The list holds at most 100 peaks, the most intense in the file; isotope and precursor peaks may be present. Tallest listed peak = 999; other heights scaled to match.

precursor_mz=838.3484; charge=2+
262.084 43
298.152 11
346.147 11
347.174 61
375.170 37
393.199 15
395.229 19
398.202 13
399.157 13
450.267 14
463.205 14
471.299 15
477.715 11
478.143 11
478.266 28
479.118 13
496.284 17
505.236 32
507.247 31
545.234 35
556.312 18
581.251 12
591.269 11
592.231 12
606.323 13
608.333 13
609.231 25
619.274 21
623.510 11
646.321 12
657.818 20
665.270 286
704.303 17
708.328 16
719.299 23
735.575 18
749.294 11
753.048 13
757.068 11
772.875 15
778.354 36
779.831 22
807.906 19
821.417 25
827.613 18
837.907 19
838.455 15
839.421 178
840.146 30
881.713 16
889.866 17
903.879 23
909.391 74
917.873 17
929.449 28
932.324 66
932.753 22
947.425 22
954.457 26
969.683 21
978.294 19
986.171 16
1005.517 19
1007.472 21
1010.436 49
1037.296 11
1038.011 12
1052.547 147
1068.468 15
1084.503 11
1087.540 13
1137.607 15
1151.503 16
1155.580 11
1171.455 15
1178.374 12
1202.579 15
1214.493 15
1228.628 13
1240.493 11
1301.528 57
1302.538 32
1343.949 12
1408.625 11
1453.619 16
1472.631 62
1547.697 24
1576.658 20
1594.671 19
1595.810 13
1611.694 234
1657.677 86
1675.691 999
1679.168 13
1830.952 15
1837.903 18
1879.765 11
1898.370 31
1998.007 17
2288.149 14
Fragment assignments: 505.236 -> y4; 665.270 -> y5; 778.354 -> y6; 909.391 -> y7; 1010.436 -> y8; 1214.493 -> y10; 1301.528 -> y11; 262.084 -> b3; 375.170 -> b4; 609.231 -> b6; 1171.455 -> b11; 1453.619 -> y13-H2O; 398.202 -> b5-CH4SO; 545.234 -> b6-CH4SO; 749.294 -> b8-H2O; 947.425 -> b10-CH4SO; 347.174 -> a4; 1675.691 -> precursor; 1302.538 -> y11 isotope
Candidates:
1. GM[Oxidation]GLSM[Oxidation]GTMIC[Carbamidomethyl]GWDK (0.99)
Modifications: oxidation on M2, oxidation on M6 and carbamidomethylation on C11; Chemical formula: C68H110N18O23S4; Theoretical neutral mass: 1674.6874 Da; Intensity explained: 48%; Organism: Mus musculus; Order taken from the database: G1-G3, G12-K15

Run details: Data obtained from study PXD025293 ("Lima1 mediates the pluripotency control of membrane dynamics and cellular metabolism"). The sample derives from Mus musculus. Experimental condition: treatment: proximity-dependent biotinylation of Lima1 interactors; extract: anti-biotin antibody enrichment of biotinylated peptides. Digestion was done with trypsin. Analysis was carried out on timsTOF Pro. These are deconvoluted peaks, so an ion of higher charge, the precursor included, can appear at its 1+ m/z.